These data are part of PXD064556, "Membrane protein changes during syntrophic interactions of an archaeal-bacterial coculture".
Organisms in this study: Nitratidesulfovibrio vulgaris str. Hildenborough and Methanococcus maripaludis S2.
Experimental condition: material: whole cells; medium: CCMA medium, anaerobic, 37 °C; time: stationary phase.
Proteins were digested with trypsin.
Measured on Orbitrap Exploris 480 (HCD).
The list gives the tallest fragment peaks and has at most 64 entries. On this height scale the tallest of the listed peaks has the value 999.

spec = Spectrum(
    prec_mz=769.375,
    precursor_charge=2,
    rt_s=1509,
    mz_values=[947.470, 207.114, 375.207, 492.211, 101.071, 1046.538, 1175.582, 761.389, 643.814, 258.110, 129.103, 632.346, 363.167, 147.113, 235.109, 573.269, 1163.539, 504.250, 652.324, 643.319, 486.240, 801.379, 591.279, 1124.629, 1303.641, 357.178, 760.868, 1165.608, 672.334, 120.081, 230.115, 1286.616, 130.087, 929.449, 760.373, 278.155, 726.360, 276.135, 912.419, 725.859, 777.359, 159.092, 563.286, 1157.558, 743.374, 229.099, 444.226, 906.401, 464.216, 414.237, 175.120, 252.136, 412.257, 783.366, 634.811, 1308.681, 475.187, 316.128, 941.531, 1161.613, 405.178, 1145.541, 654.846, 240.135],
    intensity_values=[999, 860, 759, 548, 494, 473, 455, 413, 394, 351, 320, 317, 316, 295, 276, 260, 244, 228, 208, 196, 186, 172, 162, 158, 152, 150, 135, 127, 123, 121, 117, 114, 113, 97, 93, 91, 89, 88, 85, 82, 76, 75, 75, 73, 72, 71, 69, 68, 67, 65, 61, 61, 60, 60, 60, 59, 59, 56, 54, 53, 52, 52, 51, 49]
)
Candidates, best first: {"SFQEVWEKEPMK": "secure, 99%"}
Modified residues: none | Calculated mass: 1536.7283 Da | Explained intensity: 88% | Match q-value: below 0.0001 | Protein match: Large ribosomal subunit protein uL5 (rpl5, Q6LXE0) | Species: Methanococcus maripaludis
Fragment matches: 101.071 is imm Q | 120.081 is imm F | 129.103 is y1-H2O | 130.087 is y1-NH3 | 147.113 is y1 | 159.092 is imm W | 207.114 is a2 | 229.099 is int PM | 230.115 is int QE-CO | 235.109 is b2 | 258.110 is int QE | 276.135 is int FQ | 278.155 is y2 | 316.128 is int WE | 357.178 is int QEV | 363.167 is b3 | 375.207 is y3 | 405.178 is int FQE | 444.226 is int WEK | 464.216 is a4 | 475.187 is b4-NH3 | 486.240 is y4-H2O | 492.211 is b4 | 504.250 is y4 | 563.286 is a5 | 573.269 is b5-H2O | 591.279 is b5 | 632.346 is y5 | 643.319 is y10-H2O++ | 643.814 is y10-NH3++ | 652.324 is y10++ | 725.859 is y11++ | 726.360 is y11++ 13C | 743.374 is y6-H2O | 760.373 is precursor-H2O++ | 760.868 is precursor-NH3++ | 761.389 is y6 | 777.359 is b6 | 906.401 is b7 | 947.470 is y7 | 1046.538 is y8 | 1145.541 is b9-H2O | 1163.539 is b9 | 1175.582 is y9 | 1286.616 is y10-NH3 | 1303.641 is y10